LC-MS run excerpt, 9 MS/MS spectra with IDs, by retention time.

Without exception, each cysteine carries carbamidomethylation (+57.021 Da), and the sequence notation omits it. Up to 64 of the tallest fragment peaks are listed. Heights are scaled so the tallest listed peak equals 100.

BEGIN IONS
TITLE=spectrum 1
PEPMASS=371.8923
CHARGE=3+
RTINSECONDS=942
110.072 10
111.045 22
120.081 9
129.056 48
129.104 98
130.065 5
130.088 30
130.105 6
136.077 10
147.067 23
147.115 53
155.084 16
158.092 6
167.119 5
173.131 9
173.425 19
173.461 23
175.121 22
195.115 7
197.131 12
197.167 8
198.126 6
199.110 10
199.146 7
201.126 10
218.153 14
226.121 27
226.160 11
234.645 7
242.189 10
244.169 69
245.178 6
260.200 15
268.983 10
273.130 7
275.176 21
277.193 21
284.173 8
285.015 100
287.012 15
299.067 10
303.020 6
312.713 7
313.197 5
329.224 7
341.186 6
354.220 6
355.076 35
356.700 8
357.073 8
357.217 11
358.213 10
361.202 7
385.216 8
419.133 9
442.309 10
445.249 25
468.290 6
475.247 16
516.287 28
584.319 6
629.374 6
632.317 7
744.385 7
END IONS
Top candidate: KIKDIASNPK - firm
Mods: none; Theoretical neutral mass: 1112.6554 Da; Intensity explained: 35%; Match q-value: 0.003; Protein match: ParB/Sulfiredoxin domain-containing protein (HMPREF0397_1791, D5RF06)
Peak labels:
  147.115 y1
  244.169 y2
  358.213 y3
  445.249 y4
  516.287 y5
  629.374 y6
  242.189 b2
  129.104 y1-H2O
  130.088 y1-NH3
  226.160 y2-H2O
  341.186 y3-NH3
  468.290 b4-NH3
  234.645 b4-NH3^2
  357.217 int. IKD

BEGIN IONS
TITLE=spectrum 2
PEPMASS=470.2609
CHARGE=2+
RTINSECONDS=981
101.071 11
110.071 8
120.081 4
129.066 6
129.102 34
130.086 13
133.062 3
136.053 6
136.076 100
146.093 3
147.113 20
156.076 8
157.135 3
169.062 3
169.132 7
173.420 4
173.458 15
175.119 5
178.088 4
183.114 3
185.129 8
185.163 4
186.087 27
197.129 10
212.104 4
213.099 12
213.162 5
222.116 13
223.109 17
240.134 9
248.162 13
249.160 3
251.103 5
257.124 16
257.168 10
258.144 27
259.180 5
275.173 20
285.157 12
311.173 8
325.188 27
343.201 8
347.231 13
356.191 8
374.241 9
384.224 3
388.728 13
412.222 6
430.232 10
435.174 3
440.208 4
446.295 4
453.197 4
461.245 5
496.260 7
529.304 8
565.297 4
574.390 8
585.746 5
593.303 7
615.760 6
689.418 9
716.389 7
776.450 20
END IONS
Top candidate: YSDKVVTK - firm
Mods: none; Theoretical neutral mass: 938.5073 Da; Intensity explained: 42%; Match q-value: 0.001; Protein match: Small ribosomal subunit protein uS7 (rpsG, Q8RIM0)
Peak labels:
  147.113 y1
  248.162 y2
  347.231 y3
  446.295 y4
  574.390 y5
  689.418 y6
  776.450 y7
  388.728 y7^2
  251.103 b2
  593.303 b5
  129.102 y1-H2O
  130.086 y1-NH3
  223.109 a2
  565.297 a5
  430.232 int. SDKV
  136.076 immonium Y

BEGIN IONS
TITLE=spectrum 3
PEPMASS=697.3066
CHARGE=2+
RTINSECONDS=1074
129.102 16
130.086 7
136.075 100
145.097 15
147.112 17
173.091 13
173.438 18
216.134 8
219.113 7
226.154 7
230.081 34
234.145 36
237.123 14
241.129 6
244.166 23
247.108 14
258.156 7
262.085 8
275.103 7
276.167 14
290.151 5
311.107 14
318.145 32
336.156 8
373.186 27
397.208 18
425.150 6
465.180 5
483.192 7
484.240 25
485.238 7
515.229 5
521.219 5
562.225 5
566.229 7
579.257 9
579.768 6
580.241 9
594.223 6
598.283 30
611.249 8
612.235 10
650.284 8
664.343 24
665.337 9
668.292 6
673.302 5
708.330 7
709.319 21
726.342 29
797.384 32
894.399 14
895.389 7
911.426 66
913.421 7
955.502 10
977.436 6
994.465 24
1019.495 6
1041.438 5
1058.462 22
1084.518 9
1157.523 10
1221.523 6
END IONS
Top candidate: ATYM(+15.99)NAQNSYSK - firm
Mods: oxidation on M4; Theoretical neutral mass: 1392.5980 Da; Intensity explained: 63%; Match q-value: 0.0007; Protein match: Efflux transporter, RND family, MFP subunit (HMPREF0397_1743, D5REV8)
Peak labels:
  147.112 y1
  234.145 y2
  397.208 y3
  484.240 y4
  598.283 y5
  726.342 y6
  797.384 y7
  911.426 y8
  1058.462 y9
  1221.523 y10
  173.091 b2
  336.156 b3
  483.192 b4
  129.102 y1-H2O
  130.086 y1-NH3
  216.134 y2-H2O
  708.330 y6-H2O
  709.319 y6-NH3
  894.399 y8-NH3
  994.465 y9-CH4SO
  1041.438 y9-NH3
  521.219 y9-NH3^2
  1157.523 y10-CH4SO
  318.145 b3-H2O
  465.180 b4-H2O
  145.097 a2
  262.085 int. M(+15.99)N
  311.107 int. YM(+15.99)
  425.150 int. YM(+15.99)N
  136.075 immonium Y

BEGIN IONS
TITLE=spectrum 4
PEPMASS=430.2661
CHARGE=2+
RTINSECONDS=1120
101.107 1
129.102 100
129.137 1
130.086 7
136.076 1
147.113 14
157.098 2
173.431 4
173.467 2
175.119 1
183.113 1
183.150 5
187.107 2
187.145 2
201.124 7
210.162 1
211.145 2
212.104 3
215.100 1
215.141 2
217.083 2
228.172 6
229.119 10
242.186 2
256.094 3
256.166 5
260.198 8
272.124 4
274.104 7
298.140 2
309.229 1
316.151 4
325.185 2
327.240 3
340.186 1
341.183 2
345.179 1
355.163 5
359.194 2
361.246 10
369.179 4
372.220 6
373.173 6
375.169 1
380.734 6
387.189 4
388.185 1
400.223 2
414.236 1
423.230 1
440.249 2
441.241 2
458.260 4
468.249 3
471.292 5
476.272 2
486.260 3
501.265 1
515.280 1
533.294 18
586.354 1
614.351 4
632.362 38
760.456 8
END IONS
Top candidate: VKVGDTLK - firm
Mods: none; Theoretical neutral mass: 858.5175 Da; Intensity explained: 73%; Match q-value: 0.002; Protein match: Transcription termination/antitermination protein NusA (nusA, D5RDJ3)
Peak labels:
  147.113 y1
  260.198 y2
  361.246 y3
  476.272 y4
  533.294 y5
  632.362 y6
  760.456 y7
  380.734 y7^2
  228.172 b2
  327.240 b3
  129.102 y1-H2O
  130.086 y1-NH3
  242.186 y2-H2O
  458.260 y4-H2O
  515.280 y5-H2O
  614.351 y6-H2O
  372.220 y7-NH3^2
  210.162 b2-H2O
  211.145 b2-NH3
  309.229 b3-H2O
  256.094 int. GDT-H2O
  272.124 int. VGD
  274.104 int. GDT
  373.173 int. VGDT
  387.189 int. GDTL
  400.223 int. KVGD
  101.107 immonium K

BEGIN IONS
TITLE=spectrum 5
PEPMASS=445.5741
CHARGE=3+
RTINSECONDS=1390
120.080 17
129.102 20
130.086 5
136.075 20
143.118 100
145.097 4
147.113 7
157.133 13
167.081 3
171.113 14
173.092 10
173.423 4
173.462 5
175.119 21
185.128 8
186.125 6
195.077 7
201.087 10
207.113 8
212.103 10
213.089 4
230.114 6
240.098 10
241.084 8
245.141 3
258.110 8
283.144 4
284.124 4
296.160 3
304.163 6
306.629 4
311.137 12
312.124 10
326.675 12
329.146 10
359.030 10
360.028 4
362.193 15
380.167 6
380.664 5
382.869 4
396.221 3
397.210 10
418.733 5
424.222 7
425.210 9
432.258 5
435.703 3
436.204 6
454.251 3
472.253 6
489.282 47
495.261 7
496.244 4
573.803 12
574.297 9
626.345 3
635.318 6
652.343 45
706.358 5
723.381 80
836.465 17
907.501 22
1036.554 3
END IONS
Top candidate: GIQEAIAYGKER - firm
Mods: none; Theoretical neutral mass: 1333.6990 Da; Intensity explained: 73%; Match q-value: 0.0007; Protein match: Acyl-CoA dehydrogenase, C-terminal domain protein (acdA, D5REL3)
Peak labels:
  175.119 y1
  304.163 y2
  432.258 y3
  489.282 y4
  245.141 y4^2
  652.343 y5
  326.675 y5^2
  723.381 y6
  362.193 y6^2
  836.465 y7
  418.733 y7^2
  907.501 y8
  454.251 y8^2
  1036.554 y9
  171.113 b2
  472.253 y4-NH3
  635.318 y5-NH3
  706.358 y6-NH3
  573.803 y10-H2O^2
  574.297 y10-NH3^2
  143.118 a2
  157.133 int. AI-CO
  173.092 int. EA-CO
  185.128 int. AI
  186.125 int. GK
  201.087 int. EA
  230.114 int. QE-CO
  240.098 int. QE-H2O
  258.110 int. QE
  311.137 int. QEA-H2O
  329.146 int. QEA
  136.075 immonium Y

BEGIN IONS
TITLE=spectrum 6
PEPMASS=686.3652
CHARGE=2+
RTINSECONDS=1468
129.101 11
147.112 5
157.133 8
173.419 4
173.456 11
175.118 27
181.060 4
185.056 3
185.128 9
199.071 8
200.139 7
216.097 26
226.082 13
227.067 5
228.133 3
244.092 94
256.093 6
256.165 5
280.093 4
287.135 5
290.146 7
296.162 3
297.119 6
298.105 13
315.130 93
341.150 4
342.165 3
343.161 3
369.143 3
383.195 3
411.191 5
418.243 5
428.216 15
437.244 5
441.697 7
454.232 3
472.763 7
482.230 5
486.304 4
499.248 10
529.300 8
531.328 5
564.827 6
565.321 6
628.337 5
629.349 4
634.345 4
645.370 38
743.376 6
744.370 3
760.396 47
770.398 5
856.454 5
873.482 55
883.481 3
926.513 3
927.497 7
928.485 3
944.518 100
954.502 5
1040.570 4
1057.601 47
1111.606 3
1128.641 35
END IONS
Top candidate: NEALAIDNLKDR - firm
Mods: none; Theoretical neutral mass: 1370.7154 Da; Intensity explained: 88%; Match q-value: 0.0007; Protein match: Protein translocase subunit SecA (secA, Q8RI93)
Peak labels:
  175.118 y1
  290.146 y2
  418.243 y3
  531.328 y4
  645.370 y5
  760.396 y6
  873.482 y7
  437.244 y7^2
  944.518 y8
  472.763 y8^2
  1057.601 y9
  529.300 y9^2
  1128.641 y10
  564.827 y10^2
  629.349 y11^2
  244.092 b2
  315.130 b3
  428.216 b4
  499.248 b5
  954.502 b9
  628.337 y5-NH3
  743.376 y6-NH3
  856.454 y7-NH3
  926.513 y8-H2O
  927.497 y8-NH3
  1040.570 y9-NH3
  1111.606 y10-NH3
  226.082 b2-H2O
  227.067 b2-NH3
  297.119 b3-H2O
  298.105 b3-NH3
  411.191 b4-NH3
  482.230 b5-NH3
  216.097 a2
  287.135 a3
  157.133 int. AL-CO
  185.128 int. AL
  200.139 int. NL-CO
  228.133 int. NL
  256.165 int. ALA
  343.161 int. IDN

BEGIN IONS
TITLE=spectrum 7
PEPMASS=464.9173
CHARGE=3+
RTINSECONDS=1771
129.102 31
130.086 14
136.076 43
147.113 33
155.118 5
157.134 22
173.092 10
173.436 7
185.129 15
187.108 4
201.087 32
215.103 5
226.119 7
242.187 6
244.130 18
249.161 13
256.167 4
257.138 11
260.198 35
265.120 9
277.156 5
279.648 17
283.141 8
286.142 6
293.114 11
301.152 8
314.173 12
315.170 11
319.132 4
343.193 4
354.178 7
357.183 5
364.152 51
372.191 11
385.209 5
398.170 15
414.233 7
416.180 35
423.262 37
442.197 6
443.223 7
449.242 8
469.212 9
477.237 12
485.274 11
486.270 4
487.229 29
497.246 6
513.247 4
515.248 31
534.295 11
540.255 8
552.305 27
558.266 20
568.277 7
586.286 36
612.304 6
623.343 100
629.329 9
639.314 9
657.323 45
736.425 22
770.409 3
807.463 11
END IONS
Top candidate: GDKDVAAIAEYLK - firm
Mods: none; Theoretical neutral mass: 1391.7296 Da; Intensity explained: 79%; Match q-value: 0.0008; Protein match: Tryptophan synthase beta chain (trpB, Q8RGH8)
Peak labels:
  147.113 y1
  260.198 y2
  423.262 y3
  552.305 y4
  623.343 y5
  736.425 y6
  807.463 y7
  301.152 b3
  416.180 b4
  515.248 b5
  586.286 b6
  657.323 b7
  770.409 b8
  129.102 y1-H2O
  130.086 y1-NH3
  242.187 y2-H2O
  534.295 y4-H2O
  283.141 b3-H2O
  398.170 b4-H2O
  568.277 b6-H2O
  639.314 b7-H2O
  477.237 b10-NH3^2
  629.329 a7
  157.134 int. AI-CO
  173.092 int. AE-CO
  185.129 int. AI
  187.108 int. DV-CO
  201.087 int. AE
  215.103 int. DV
  244.130 int. DK
  249.161 int. YL-CO
  256.167 int. AAI
  265.120 int. EY-CO
  277.156 int. YL
  286.142 int. DVA
  293.114 int. EY
  314.173 int. IAE
  364.152 int. AEY
  385.209 int. AIAE
  136.076 immonium Y

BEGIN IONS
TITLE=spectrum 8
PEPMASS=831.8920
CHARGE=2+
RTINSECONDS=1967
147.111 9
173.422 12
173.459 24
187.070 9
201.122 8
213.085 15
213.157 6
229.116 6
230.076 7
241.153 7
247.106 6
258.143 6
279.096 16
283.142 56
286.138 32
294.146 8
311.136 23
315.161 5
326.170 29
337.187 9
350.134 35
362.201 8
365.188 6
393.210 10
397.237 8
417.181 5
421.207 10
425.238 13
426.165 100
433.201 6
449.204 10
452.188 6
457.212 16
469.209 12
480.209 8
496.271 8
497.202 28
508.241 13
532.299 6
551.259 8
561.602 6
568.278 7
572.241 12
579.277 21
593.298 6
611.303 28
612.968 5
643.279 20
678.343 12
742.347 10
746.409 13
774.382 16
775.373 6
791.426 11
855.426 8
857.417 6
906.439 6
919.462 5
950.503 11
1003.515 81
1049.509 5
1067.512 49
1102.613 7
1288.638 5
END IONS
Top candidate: FYDAVPDIVADYM(+15.99)K - firm
Mods: oxidation on M13; Theoretical neutral mass: 1661.7647 Da; Intensity explained: 68%; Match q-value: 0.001
Peak labels:
  147.111 y1
  294.146 y2
  457.212 y3
  572.241 y4
  643.279 y5
  742.347 y6
  855.426 y7
  1067.512 y9
  311.136 b2
  426.165 b3
  497.202 b4
  393.210 y3-CH4SO
  508.241 y4-CH4SO
  579.277 y5-CH4SO
  678.343 y6-CH4SO
  791.426 y7-CH4SO
  1003.515 y9-CH4SO
  1049.509 y9-H2O
  1288.638 y12-CH4SO
  283.142 a2
  469.209 a4
  286.138 int. DAV
  326.170 int. PDI
  350.134 int. YDA
  425.238 int. VPDI
  449.204 int. YDAV
  611.303 int. PDIVAD

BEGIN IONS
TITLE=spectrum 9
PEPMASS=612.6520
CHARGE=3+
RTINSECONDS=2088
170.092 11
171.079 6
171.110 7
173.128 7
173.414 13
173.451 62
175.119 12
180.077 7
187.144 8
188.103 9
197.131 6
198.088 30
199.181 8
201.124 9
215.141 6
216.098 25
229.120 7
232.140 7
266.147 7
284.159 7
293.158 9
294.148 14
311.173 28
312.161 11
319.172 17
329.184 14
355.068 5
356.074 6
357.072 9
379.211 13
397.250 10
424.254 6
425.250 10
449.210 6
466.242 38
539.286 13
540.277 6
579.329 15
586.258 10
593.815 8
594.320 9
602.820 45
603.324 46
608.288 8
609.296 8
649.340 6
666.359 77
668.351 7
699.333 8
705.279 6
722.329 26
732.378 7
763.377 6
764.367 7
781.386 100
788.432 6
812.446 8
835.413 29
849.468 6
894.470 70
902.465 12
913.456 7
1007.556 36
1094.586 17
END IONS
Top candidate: GLFDKLNNVLNNDFGR - good
Mods: none; Theoretical neutral mass: 1834.9326 Da; Intensity explained: 13%; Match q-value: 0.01; Protein match: Asparagine--tRNA ligase (asnS, Q8RH70)
Peak labels:
  175.119 y1
  232.140 y2
  379.211 y3
  608.288 y5
  722.329 y6
  835.413 y7
  171.110 b2
  788.432 b7
  902.465 b8
  329.184 b6-NH3^2

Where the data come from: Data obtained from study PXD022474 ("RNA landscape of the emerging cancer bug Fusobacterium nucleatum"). The sample comes from Fusobacterium nucleatum subsp. nucleatum ATCC 23726. The study maps the RNA landscape of Fusobacterium nucleatum and tests the regulatory sRNA FoxI by proteomics. Total protein or outer membrane fractions were analysed from bacteria carrying an empty vector, a FoxI overexpression plasmid, or a plasmid expressing the mutant FoxI-3C, with a gel region of interest analysed. Conditions of this sample: strain: ATCC 23726. Digestion was done with trypsin. MS2 spectra: HCD, acquired on Orbitrap Fusion.